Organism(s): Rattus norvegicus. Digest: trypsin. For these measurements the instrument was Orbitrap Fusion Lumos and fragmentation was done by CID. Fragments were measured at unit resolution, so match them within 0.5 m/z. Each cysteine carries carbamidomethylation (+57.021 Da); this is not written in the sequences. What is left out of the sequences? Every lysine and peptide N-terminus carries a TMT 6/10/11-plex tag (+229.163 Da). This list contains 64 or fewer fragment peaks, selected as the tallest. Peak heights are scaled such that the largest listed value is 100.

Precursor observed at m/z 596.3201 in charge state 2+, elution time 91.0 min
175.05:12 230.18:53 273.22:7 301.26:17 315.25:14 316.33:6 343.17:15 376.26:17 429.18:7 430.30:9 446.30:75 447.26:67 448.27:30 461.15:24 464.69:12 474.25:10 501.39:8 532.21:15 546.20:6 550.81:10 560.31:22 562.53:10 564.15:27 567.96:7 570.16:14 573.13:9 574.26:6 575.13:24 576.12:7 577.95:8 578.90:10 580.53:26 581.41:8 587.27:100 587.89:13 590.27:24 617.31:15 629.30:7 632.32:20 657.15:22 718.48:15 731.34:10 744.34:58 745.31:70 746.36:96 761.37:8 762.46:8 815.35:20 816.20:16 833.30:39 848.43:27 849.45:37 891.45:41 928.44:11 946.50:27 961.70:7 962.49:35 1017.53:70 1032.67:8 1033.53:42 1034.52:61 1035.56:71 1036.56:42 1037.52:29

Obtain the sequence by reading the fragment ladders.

Neutral mass 1190.626 Da (precursor m/z 596.3201, 2+).

y series read C-terminus first; origin at water plus a proton (19.018):
y1 175.05: +156.03 = R
y? 446.30: +271.25 = a gap that fits D + R (order open)
y? 632.32: +186.02 = a gap that fits W, or A + D, or E + G, or S + V (order open)
y? 731.34: +99.02 = V
y? 891.45: +160.11 = C(+57.02)
Interval from the last y ion to the full peptide (MH+): 300.18 = A with the terminal +229.16

The b series goes from the N-terminus, and its starting value is a proton (1.007):
b1 301.26: +300.25 = A with the terminal +229.16
b2 461.15: +159.89 = C(+57.02)
b3 560.31: +99.16 = V
b4 617.31: +57.00 = G
b5 746.36: +129.05 = E
b6 833.30: +86.94 = S
b7 946.50: +113.20 = L/I
b8 1017.53: +71.03 = A
The gap from the last b ion to the whole peptide (MH+, less water) is 156.09, which corresponds to R

The peptide matched here is ACVGESLAR; its mass is calculated as 1190.628 Da. Note that the steps do not separate L from I.

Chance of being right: 99%
Peak labels: 587.27 -> parent-18^2+, 746.36 -> b5, 446.30 -> y4, 1017.53 -> b8, 891.45 -> y8, 833.30 -> b6, 946.50 -> b7, 461.15 -> b2, 560.31 -> b3, 815.35 -> b6-18, 632.32 -> y6, 301.26 -> b1, 617.31 -> b4, 532.21 -> a3, 175.05 -> y1, 928.44 -> b7-18, 731.34 -> y7, 273.22 -> a1, 429.18 -> y4-17